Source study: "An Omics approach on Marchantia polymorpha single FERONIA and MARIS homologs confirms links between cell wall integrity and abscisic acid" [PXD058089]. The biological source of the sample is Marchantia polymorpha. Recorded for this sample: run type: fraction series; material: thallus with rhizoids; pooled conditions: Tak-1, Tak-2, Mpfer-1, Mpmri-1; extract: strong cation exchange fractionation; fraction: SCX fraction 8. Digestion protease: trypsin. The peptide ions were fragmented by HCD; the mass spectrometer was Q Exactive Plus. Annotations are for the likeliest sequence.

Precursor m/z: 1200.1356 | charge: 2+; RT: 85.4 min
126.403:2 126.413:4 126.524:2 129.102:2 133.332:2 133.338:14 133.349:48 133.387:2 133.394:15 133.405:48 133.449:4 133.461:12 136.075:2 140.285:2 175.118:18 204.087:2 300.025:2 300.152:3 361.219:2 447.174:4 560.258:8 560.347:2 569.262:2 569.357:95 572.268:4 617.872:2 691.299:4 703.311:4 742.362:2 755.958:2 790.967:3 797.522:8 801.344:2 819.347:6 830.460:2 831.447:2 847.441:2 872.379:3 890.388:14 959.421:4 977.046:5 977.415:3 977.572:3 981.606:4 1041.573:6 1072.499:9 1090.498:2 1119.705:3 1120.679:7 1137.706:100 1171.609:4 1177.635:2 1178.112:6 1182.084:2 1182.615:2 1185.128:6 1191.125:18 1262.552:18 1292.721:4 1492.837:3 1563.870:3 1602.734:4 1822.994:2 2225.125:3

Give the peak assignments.
175.118: y1; 361.219: y3; 447.174: b4; 560.258: b5; 617.872: y11-H2O^2+; 691.299: b6; 790.967: y15^2+; 797.522: y7; 801.344: b7-H2O; 819.347: b7; 872.379: b8-H2O; 890.388: b8; 959.421: b9-H2O; 977.046: y18^2+; 977.415: b9; 1041.573: y19^2+; 1072.499: b10-H2O; 1090.498: b10; 1119.705: y10-H2O; 1120.679: y10-NH3; 1137.706: y10; 1191.125: prec-H2O^2+; 1262.552: b12; 1292.721: y12-NH3; 1492.837: y14-NH3; 1563.870: y15-NH3; 1602.734: b15; 1822.994: y17-NH3; 2225.125: b21

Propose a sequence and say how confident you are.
{"STEEIMQASLGDPSRPLLLSVR": 0.99}

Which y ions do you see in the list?
y1, y3, y7, y10, y15, y18 and y19.

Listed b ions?
b4, b5, b6, b7, b8, b9, b10, b12, b15 and b21.

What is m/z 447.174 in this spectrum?
m/z 447.174 = b4; the first 4 residues (STEE), charge 1+.